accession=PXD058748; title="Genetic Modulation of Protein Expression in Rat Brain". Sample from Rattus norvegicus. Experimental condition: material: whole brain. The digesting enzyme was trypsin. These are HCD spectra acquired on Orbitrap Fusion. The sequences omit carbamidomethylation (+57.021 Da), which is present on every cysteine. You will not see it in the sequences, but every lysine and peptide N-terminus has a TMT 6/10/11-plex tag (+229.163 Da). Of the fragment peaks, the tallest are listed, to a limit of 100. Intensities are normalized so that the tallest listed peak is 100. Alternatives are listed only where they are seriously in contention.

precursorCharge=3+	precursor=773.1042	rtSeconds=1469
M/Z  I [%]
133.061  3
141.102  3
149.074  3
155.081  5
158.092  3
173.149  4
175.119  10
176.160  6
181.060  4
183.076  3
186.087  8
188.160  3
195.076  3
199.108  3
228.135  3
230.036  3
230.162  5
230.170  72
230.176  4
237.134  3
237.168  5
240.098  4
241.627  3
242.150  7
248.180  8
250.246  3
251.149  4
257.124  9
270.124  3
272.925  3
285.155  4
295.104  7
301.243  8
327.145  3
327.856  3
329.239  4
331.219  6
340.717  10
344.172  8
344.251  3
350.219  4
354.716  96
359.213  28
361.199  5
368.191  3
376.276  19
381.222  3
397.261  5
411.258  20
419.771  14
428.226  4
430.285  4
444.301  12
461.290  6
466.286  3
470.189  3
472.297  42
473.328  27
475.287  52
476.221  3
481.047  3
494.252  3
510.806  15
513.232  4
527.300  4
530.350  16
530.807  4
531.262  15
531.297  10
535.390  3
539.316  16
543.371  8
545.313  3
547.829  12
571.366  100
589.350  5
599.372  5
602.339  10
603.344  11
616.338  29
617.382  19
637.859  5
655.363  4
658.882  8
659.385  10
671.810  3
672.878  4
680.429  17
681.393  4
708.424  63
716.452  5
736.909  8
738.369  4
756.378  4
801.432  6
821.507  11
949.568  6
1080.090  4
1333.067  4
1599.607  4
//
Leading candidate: EGDKATGNLQEVSGPK
Assignment confidence: very strong
Modifications: only the fixed ones
Theoretical neutral mass: 2316.2894 Da
Error: +0.6 ppm
Share of listed intensity explained: 25%
Bond coverage: 11 of 15
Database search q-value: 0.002
Protein: Oxidation resistance protein 1 (Oxr1, Q4V8B0)
Location: 416-431
Precursor neutral mass: 2316.291 Da
Order not fixed by the main ion series: G2-D3, K4-T6, G7-N8
Labelled peaks:
230.170 → tag ion
237.168 → y(2)^2+
331.219 → a(1)
350.219 → y(5)-17^2+
359.213 → b(1)
376.276 → y(1)
473.328 → y(2)
530.350 → y(3)
530.807 → b(6)^2+
531.262 → b(3)
599.372 → y(4)-18
616.338 → b(8)^2+
617.382 → y(4)
672.878 → b(9)^2+
716.452 → y(5)
736.909 → b(10)^2+
801.432 → b(11)^2+